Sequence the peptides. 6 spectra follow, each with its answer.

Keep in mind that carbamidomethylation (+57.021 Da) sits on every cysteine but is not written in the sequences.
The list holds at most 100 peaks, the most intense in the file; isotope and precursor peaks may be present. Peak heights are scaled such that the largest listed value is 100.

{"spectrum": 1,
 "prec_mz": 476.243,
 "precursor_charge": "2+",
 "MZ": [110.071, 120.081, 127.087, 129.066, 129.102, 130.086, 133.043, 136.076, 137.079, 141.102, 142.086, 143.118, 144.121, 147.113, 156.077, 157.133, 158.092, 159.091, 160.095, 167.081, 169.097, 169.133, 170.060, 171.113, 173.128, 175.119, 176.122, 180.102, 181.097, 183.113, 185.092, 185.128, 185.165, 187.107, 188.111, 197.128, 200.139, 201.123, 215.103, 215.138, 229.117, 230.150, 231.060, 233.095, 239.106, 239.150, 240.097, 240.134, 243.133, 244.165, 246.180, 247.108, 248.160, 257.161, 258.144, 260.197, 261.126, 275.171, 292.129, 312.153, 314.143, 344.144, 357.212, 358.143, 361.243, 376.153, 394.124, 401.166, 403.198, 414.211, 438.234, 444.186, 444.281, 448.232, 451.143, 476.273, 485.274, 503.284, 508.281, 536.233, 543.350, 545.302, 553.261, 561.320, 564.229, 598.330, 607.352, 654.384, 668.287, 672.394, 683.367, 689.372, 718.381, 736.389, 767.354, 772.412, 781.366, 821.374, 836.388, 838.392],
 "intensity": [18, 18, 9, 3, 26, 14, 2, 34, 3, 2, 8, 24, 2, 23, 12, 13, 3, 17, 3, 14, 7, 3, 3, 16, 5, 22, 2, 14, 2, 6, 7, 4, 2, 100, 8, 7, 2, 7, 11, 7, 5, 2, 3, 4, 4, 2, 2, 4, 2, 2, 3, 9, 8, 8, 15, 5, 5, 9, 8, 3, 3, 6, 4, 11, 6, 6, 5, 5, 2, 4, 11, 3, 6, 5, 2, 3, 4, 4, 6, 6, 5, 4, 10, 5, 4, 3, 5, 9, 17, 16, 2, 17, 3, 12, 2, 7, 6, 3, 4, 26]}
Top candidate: LGIDDYQK, firm, 99%
Marked peaks:
147.11	y1
275.17	y2
438.23	y3
553.26	y4
668.29	y5
781.37	y6
838.39	y7
171.11	b2
129.10	y1-18
130.09	y1-17
257.16	y2-18
258.14	y2-17
536.23	y4-17
143.12	a2
344.14	int. IDD
394.12	int. DDY
401.17	int. GIDD
136.08	Imm-Y
137.08	Imm-Y isotope
144.12	a2 isotope

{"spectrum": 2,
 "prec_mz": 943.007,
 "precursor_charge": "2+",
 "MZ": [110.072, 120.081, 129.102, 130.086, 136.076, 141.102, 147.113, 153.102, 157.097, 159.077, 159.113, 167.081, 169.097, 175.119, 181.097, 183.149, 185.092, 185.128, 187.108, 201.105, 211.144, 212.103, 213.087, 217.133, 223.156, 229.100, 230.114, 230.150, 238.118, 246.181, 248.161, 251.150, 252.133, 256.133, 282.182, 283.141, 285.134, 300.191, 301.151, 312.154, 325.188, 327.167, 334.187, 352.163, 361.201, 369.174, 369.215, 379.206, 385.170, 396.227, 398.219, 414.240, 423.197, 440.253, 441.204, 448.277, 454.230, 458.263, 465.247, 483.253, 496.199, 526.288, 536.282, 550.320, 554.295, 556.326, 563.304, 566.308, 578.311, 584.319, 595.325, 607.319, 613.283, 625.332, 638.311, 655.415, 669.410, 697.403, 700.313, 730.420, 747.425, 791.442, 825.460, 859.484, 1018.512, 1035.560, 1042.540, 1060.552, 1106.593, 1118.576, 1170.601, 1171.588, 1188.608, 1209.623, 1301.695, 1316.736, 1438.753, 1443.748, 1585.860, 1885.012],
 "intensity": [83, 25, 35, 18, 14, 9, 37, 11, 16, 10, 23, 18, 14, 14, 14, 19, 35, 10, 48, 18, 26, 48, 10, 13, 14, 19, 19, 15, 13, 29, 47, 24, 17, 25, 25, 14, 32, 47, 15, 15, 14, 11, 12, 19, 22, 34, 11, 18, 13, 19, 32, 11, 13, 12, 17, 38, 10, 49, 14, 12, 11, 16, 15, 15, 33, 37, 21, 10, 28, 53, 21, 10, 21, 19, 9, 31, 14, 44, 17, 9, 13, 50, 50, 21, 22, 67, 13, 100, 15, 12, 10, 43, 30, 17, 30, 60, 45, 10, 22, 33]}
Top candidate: SVLFHLQPSEALDSLTK, firm, 99%
Marked peaks:
147.11	y1
248.16	y2
448.28	y4
563.30	y5
747.43	y7
1060.55	y10
1188.61	y11
1301.70	y12
1438.75	y13
187.11	b2
300.19	b3
584.32	b5
697.40	b6
825.46	b7
1209.62	b11
129.10	y1-18
130.09	y1-17
230.15	y2-18
1042.54	y10-18
1170.60	y11-18
1171.59	y11-17
169.10	b2-18
282.18	b3-18
566.31	b5-18
159.11	a2
556.33	a5
669.41	a6
1885.01	prec
379.21	int. HLQ
385.17	int. PSEA
398.22	int. LFH
613.28	int. PSEALD
110.07	Imm-H
120.08	Imm-F

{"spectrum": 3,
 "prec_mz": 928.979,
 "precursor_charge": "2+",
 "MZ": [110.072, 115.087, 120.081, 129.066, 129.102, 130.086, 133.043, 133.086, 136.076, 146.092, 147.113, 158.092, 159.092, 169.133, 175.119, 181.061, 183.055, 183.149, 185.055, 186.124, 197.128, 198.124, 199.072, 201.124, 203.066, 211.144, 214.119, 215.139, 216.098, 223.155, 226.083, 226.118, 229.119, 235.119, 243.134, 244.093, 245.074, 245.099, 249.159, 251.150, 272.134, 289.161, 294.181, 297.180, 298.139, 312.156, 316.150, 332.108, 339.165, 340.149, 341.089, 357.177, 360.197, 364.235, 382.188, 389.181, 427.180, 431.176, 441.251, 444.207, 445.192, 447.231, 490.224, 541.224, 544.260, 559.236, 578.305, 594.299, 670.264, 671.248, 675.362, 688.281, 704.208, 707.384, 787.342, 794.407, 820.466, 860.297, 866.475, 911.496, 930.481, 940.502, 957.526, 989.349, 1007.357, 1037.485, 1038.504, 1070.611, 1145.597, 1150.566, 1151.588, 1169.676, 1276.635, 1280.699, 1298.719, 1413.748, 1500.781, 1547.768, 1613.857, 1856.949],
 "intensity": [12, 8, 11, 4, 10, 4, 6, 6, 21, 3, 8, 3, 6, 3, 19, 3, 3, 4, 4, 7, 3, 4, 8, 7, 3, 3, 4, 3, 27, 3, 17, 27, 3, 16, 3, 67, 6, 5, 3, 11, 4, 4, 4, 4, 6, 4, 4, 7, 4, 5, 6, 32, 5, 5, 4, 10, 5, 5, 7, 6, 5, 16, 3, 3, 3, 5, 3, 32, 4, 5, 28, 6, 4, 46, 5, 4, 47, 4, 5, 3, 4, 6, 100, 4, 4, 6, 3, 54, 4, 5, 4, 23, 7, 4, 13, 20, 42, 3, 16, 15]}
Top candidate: NELSDEVIHLLFSANR, firm, 99%
Marked peaks:
175.12	y1
289.16	y2
360.20	y3
447.23	y4
594.30	y5
707.38	y6
820.47	y7
957.53	y8
1070.61	y9
1169.68	y10
1298.72	y11
1413.75	y12
1500.78	y13
1613.86	y14
244.09	b2
357.18	b3
444.21	b4
559.24	b5
688.28	b6
787.34	b7
1037.49	b9
1150.57	b10
158.09	y1-17
272.13	y2-17
940.50	y8-17
1280.70	y11-18
226.08	b2-18
339.17	b3-18
340.15	b3-17
427.18	b4-17
541.22	b5-18
670.26	b6-18
671.25	b6-17
216.10	a2
1856.95	prec
185.06	int. SD-18
201.12	int. LS
203.07	int. SD
215.14	int. EL-28
223.16	int. IH-28
229.12	int. EV
243.13	int. EL
251.15	int. IH
298.14	int. LSD-18
316.15	int. LSD
332.11	int. SDE
364.24	int. IHL
431.18	int. SDEV
445.19	int. ELSD
110.07	Imm-H
120.08	Imm-F
245.10	b2 isotope

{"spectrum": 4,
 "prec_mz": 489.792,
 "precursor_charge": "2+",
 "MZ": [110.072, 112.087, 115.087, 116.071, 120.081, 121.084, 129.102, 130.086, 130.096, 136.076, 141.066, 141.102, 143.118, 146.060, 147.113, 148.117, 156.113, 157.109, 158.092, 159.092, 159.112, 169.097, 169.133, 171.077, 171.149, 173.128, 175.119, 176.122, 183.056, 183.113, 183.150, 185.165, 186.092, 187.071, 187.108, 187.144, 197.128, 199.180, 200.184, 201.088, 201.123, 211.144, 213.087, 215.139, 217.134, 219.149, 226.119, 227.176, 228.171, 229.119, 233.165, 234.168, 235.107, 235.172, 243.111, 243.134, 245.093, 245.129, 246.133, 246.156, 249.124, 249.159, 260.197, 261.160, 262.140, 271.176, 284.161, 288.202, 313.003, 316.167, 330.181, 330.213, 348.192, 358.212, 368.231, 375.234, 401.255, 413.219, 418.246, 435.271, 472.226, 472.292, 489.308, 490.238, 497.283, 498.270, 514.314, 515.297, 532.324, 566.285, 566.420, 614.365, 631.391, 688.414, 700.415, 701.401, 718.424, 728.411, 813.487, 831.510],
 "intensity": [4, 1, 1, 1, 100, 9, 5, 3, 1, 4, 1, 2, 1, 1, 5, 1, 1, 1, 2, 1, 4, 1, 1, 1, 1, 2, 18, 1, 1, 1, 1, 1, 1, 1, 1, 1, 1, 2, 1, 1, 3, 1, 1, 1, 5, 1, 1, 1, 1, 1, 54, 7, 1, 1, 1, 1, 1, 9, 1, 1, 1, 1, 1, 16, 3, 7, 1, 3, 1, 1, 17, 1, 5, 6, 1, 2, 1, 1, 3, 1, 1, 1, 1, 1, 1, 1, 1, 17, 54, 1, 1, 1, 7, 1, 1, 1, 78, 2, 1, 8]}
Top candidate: FLSVPFLR, firm, 99%
Marked peaks:
175.12	y1
288.20	y2
435.27	y3
532.32	y4
631.39	y5
718.42	y6
831.51	y7
261.16	b2
348.19	b3
157.11	y1-18
158.09	y1-17
271.18	y2-17
418.25	y3-17
514.31	y4-18
515.30	y4-17
614.37	y5-17
700.42	y6-18
701.40	y6-17
330.18	b3-18
233.17	a2
159.11	int. SV-28
169.10	int. SV-18
169.13	int. VP-28
173.13	int. LS-28
183.11	int. LS-18
187.11	int. SV
197.13	int. VP
201.12	int. LS
217.13	int. PF-28
245.13	int. PF
284.16	int. SVP
358.21	int. PFL
112.09	Imm-R-17
120.08	Imm-F
121.08	Imm-F isotope
176.12	y1 isotope
234.17	a2 isotope
235.17	a2 2nd isotope
246.13	int. PF isotope

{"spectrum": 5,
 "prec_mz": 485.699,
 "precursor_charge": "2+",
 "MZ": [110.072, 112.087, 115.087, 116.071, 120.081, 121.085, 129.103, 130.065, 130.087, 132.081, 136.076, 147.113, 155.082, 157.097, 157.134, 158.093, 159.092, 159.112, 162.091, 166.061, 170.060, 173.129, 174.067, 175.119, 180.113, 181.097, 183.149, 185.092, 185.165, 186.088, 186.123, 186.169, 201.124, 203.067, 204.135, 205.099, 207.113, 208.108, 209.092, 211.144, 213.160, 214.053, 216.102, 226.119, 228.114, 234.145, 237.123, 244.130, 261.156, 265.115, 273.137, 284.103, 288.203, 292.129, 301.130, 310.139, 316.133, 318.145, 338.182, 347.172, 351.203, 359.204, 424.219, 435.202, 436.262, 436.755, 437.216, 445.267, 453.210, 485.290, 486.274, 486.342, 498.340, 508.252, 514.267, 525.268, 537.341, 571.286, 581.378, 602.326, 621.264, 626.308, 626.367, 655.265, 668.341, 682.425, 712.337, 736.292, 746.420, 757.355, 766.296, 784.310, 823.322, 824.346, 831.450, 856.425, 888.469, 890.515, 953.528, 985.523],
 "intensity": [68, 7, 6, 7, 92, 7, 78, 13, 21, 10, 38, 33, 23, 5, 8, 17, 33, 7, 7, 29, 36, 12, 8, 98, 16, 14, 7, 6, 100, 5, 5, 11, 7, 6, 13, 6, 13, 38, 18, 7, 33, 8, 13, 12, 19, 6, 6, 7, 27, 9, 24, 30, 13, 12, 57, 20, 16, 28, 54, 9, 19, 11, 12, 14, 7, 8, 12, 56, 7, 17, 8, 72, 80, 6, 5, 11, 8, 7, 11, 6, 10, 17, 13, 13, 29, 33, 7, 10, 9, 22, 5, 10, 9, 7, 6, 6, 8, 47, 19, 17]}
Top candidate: WESDDYR, good, 95%
Marked peaks:
175.12	y1
338.18	y2
453.21	y3
655.27	y5
784.31	y6
316.13	b2
158.09	y1-17
435.20	y3-18
766.30	y6-18
112.09	Imm-R-17
136.08	Imm-Y
159.09	Imm-W

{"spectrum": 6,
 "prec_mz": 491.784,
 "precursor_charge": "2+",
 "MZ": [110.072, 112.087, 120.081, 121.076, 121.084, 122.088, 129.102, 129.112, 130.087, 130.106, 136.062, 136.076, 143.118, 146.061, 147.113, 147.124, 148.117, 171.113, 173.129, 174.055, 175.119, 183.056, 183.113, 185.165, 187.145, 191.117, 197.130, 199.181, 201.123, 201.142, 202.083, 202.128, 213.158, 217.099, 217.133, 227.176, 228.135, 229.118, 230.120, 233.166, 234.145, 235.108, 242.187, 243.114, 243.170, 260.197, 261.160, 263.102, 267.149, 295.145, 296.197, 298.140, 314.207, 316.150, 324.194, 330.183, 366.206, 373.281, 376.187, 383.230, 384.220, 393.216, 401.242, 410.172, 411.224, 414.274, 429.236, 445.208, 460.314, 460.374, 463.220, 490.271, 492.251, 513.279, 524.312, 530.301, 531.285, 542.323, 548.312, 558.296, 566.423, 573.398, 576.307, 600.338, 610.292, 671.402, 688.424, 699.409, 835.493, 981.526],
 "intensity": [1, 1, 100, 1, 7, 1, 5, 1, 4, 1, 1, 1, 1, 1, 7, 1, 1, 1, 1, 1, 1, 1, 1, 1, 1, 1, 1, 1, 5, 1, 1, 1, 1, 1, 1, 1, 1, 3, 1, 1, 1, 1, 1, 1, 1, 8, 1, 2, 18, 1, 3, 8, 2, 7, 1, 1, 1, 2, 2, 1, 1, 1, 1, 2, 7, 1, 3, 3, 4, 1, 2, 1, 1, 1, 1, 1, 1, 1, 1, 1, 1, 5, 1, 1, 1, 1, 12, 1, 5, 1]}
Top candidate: FFDLSLLK, firm, 99%
Marked peaks:
147.11	y1
260.20	y2
373.28	y3
460.31	y4
573.40	y5
688.42	y6
835.49	y7
295.15	b2
410.17	b3
610.29	b5
129.10	y1-18
130.09	y1-17
242.19	y2-18
243.17	y2-17
671.40	y6-17
267.15	a2
173.13	int. LS-28
183.11	int. LS-18
199.18	int. LL-28
201.12	int. LS
227.18	int. LL
229.12	int. DL
235.11	int. FD-28
263.10	int. FD
296.20	int. LSL-18
298.14	int. DLS-18
314.21	int. LSL
316.15	int. DLS
376.19	int. FDL
429.24	int. DLSL
463.22	int. FDLS
120.08	Imm-F
121.08	Imm-F isotope
122.09	Imm-F 2nd isotope
130.11	y1-18 isotope
148.12	y1 isotope
202.13	int. LS isotope
230.12	int. DL isotope

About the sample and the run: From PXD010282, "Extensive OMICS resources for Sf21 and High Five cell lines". Species listed for the study: Spodoptera frugiperda and Trichoplusia ni. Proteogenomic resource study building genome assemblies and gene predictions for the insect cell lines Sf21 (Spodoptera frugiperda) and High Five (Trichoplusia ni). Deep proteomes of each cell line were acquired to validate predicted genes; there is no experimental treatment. Proteins were proteolysed with trypsin. The software merged each recognised isotope cluster into one peak at charge 1.